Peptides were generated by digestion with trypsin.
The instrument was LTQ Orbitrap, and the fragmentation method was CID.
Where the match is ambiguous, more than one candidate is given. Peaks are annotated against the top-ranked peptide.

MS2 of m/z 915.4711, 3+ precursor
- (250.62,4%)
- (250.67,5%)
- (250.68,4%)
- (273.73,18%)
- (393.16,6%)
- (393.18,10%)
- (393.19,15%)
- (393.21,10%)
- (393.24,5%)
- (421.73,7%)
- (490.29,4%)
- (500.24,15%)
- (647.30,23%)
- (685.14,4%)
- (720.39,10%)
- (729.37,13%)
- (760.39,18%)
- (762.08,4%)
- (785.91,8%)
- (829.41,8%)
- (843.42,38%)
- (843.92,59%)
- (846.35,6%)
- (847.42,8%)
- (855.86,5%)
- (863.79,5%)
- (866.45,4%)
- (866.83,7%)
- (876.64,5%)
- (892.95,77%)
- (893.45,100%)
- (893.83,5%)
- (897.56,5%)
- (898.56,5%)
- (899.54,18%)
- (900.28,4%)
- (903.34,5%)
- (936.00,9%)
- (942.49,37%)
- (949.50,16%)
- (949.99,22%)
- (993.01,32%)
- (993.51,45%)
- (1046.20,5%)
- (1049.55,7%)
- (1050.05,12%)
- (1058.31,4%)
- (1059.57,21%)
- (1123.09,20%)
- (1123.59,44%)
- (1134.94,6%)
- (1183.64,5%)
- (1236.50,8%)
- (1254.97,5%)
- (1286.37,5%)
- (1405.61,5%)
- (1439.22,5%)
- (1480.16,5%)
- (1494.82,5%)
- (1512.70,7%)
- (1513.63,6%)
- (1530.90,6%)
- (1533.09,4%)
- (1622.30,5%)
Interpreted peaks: nothing assigned
Suggested sequence: not identified
Observed mass: 2743.391 Da